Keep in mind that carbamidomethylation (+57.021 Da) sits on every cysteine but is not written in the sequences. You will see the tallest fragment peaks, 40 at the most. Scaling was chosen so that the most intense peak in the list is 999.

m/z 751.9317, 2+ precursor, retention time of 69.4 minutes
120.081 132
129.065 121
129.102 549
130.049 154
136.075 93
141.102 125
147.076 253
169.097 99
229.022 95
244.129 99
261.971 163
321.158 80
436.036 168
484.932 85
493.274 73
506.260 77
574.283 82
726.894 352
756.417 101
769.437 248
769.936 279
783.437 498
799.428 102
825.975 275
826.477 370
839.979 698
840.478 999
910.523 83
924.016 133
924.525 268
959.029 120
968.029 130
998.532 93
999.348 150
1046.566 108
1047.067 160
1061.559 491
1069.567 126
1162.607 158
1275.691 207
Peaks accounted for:
* 1061.56 = y9
* 1162.61 = y10 +T
* 1275.69 = y11 +L
* 136.08 = Imm-Y
Best match: KVLTPELYAELRA (confidence 0.90)
Modified residues: none
Calculated monoisotopic mass: 1501.8504 Da
Error: -1.1 ppm
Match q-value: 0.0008
Protein match: Creatine kinase B-type (CKB, P12277)

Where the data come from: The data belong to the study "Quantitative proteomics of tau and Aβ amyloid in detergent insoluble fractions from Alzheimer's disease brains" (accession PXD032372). Organism of origin: Homo sapiens. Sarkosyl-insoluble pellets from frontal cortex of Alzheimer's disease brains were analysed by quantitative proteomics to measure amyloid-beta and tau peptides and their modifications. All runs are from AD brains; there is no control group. Sample conditions: material: frontal cortex; clinical group: Alzheimer's disease. The peptides come from proteins digested with Lys-N. Spectra were recorded on Orbitrap Eclipse using HCD fragmentation.